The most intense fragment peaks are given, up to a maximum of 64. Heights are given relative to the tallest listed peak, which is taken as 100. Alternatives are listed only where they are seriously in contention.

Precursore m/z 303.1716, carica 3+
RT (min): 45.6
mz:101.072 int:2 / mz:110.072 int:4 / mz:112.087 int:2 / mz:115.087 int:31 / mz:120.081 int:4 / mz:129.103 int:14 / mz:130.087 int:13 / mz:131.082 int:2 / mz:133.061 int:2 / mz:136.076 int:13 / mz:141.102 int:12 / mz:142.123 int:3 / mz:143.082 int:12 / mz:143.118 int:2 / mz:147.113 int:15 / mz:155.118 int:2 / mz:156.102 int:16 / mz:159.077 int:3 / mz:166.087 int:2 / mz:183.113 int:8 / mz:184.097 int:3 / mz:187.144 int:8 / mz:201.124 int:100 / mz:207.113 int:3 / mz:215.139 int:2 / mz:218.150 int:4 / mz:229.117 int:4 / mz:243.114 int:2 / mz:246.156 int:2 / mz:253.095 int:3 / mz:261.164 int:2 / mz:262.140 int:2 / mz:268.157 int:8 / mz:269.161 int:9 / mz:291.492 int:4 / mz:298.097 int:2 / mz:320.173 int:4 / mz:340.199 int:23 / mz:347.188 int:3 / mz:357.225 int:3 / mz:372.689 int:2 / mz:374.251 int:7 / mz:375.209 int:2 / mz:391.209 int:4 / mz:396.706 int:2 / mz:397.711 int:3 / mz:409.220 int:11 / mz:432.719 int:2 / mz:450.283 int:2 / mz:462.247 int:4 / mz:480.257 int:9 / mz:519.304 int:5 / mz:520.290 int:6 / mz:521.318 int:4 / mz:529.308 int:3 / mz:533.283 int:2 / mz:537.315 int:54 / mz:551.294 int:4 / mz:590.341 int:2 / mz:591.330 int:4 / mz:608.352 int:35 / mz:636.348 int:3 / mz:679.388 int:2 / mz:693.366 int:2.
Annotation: 147.113 (y1 +K), 218.150 (y2 +A), 374.251 (y3 +R), 537.315 (y4 +Y), 269.161 (y4 2+), 608.352 (y5 +A), 679.388 (y6 +A), 340.199 (y6 2+), 229.117 (b2 +DI), 129.103 (y1-H2O), 130.087 (y1-NH3), 357.225 (y3-NH3), 519.304 (y4-H2O), 520.290 (y4-NH3), 591.330 (y5-NH3), 372.689 (b7-NH3 2+), 201.124 (a2), 115.087 (internal AA-CO), 143.082 (internal AA), 320.173 (internal YR), 391.209 (internal AYR), 462.247 (internal AAYR), 112.087 (R-NH3 immonium), 136.076 (Y immonium)
Proposed sequence: DIAAYRAK
Confidence: 99%
Could also be: none in contention
Intensity explained: 70% | Bonds covered: 6 of 7 | Observed mass: 906.493 Da | Order not fixed by the main ion series: D1-I2

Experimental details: The sample was obtained from Homo sapiens. The sample: method: Q Exactive, LC-MS/MS. Digested with trypsin. Fragment ions were generated by HCD.